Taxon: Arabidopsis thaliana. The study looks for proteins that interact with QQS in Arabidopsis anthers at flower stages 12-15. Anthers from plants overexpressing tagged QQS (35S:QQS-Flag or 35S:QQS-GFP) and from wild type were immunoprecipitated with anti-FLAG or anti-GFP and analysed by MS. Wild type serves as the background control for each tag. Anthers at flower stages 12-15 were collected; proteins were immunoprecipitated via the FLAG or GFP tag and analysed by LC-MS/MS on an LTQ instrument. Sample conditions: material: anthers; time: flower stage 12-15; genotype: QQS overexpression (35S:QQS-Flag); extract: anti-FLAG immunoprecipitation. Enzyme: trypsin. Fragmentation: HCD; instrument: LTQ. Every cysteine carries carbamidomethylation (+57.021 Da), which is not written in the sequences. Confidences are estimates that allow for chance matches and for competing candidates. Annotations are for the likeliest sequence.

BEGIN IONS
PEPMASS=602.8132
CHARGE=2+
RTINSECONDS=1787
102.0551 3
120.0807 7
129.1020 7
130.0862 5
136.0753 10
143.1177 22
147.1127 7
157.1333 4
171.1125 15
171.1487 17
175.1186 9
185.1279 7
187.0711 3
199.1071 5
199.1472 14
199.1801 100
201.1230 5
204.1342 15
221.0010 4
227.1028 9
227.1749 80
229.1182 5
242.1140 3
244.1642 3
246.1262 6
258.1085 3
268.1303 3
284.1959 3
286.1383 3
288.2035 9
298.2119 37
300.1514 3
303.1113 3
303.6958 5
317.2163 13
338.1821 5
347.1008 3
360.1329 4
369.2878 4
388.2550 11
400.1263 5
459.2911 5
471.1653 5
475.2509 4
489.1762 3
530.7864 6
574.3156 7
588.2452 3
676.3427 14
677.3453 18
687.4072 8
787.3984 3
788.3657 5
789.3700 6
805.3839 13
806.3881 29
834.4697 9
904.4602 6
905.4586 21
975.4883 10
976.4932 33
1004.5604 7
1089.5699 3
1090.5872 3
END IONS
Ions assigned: y1 +K 147.1127, y4 +EQA 475.2509, y5 +V 574.3156, y6 +L 687.4072, y7 +F 834.4697, y9^2+ +PE 530.7864, b3 +SGP 242.1140, y1-H2O 129.1020, y1-NH3 130.0862, y2-NH3 201.1230, imm E 102.0551, imm F 120.0807
Best match: SGPEFLVEQAK
How sure: 0.90
Modified residues: none; Calculated monoisotopic mass: 1203.6136 Da; Precursor mass error: -1.4 ppm; Explained intensity: 10%; Backbone bonds with an ion: 7 of 10; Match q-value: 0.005; Precursor neutral mass: 1203.612 Da